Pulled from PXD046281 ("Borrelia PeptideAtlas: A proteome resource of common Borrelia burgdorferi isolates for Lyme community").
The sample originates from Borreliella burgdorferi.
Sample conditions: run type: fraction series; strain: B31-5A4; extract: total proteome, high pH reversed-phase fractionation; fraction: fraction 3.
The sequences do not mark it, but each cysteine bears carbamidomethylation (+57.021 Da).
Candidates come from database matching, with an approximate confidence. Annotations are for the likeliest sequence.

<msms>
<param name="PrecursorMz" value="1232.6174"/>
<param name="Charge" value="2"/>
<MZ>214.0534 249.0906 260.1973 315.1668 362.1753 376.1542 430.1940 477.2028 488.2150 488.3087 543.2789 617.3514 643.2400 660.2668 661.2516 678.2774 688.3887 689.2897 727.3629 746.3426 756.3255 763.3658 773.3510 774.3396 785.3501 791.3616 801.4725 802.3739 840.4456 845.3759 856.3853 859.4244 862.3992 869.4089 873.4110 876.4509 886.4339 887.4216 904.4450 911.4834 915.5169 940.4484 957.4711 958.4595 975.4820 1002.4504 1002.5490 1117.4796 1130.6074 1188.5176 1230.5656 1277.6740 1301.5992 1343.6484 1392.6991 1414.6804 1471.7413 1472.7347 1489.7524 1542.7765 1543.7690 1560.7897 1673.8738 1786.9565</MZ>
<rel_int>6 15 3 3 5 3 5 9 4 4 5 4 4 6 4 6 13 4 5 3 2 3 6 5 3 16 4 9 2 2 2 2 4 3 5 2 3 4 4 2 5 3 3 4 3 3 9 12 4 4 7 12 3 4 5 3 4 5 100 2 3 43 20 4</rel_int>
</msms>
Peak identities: y2 +LK (260.1973), y4 +DI (488.3087), y5 +E (617.3514), y6 +A (688.3887), y7 +I (801.4725), y8 +N (915.5169), y9 +S (1002.5490), y10 +Q (1130.6074), y11 +F (1277.6740), y12 +D (1392.6991), y13 +P (1489.7524), y14 +A (1560.7897), y15 +L (1673.8738), y16 +L (1786.9565), b2 +TM[Oxidation] (249.0906), b3 +I (362.1753), b4 +D (477.2028), b6 +SN (678.2774), b7 +L (791.3616), b8 +L (904.4450), b9 +A (975.4820), y13-H2O (1471.7413), y13-NH3 (1472.7347), y14-H2O (1542.7765), y14-NH3 (1543.7690), b6-H2O (660.2668), b6-NH3 (661.2516), b7-CH4SO (727.3629), b7-H2O (773.3510), b7-NH3 (774.3396), b8-CH4SO (840.4456), b8-H2O (886.4339), b8-NH3 (887.4216), b9-CH4SO (911.4834), b9-H2O (957.4711), b9-NH3 (958.4595), a7 (763.3658), a8 (876.4509), int SNL (315.1668), int M[Oxidation]ID (376.1542), int IDSN (430.1940), int PDFQ (488.2150), int PDFQSN (689.2897)
Sequence: TM[Oxidation]IDSNLLAPDFQSNIAEDILK
Match confidence: very strong, 99%
Runners-up: -
Chemical formula: C107H174N26O38S; Error: -0.0 ppm; Explained intensity: 80%; Backbone bonds with an ion: 17 of 21; Order not shown by the fragments: T1-M2, S5-N6, D19-I20, L21-K22